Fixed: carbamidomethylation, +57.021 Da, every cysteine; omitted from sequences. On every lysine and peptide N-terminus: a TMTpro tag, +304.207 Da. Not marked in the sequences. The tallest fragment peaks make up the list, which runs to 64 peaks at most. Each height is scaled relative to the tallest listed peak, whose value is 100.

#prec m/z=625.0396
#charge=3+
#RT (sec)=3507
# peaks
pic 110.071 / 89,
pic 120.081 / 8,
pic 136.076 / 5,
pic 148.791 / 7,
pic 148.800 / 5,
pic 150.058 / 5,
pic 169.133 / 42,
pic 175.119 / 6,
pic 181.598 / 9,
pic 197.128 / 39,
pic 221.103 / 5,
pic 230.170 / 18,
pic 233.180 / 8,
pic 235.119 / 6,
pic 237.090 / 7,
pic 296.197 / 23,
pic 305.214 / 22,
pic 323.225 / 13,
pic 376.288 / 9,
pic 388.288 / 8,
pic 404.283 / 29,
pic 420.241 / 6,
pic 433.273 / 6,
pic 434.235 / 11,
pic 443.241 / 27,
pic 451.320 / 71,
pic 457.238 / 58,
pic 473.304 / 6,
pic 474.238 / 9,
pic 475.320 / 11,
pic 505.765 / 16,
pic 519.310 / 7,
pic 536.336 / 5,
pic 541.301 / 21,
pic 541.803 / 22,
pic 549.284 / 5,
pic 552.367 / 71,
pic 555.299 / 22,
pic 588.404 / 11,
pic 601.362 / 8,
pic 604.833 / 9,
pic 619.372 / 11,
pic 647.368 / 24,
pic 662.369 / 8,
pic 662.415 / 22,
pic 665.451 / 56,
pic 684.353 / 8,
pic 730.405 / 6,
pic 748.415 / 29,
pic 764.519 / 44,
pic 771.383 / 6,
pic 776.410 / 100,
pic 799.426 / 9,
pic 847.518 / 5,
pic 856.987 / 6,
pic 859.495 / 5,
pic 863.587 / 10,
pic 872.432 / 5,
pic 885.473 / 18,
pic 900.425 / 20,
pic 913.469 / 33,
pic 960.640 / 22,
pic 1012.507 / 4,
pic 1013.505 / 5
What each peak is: 451.320 -> y_1 | 552.367 -> y_2 | 665.451 -> y_3 | 764.519 -> y_4 | 863.587 -> y_5 | 960.640 -> y_6 | 404.283 -> b_1 | 519.310 -> b_2 | 647.368 -> b_3 | 776.410 -> b_4 | 913.469 -> b_5 | 457.238 -> b_5++ | 505.765 -> b_6++ | 555.299 -> b_7++ | 604.833 -> b_8++ | 376.288 -> a_1 | 748.415 -> a_4 | 885.473 -> a_5 | 169.133 -> PV-CO internal | 197.128 -> PV internal | 235.119 -> HP internal | 296.197 -> PVV internal | 110.071 -> Imm-H | 305.214 -> tag ion
Sequence: VS(fo)QEHPVVLTK, probability 85%
Chemical formula: C72[13C]14H143N17[15N]4O24
Calculated mass: 1872.0966 Da
Bond coverage: 10 of 10
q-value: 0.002
Observed mass: 1872.097 Da
Stretches of unproven order: none

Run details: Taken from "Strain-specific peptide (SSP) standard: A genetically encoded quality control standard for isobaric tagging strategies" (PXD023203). Species sampled: Mus musculus. Recorded for this sample: material: liver; mixed channels: liver from 8 mouse strains (129S1/SvImJ, A/J, C57BL/6J, CAST/EiJ, NOD/ShiLtJ, NZO/HlLtJ, PWK/PhJ, WSB/EiJ). The peptides come from proteins digested with trypsin. Acquired on Orbitrap Eclipse with HCD.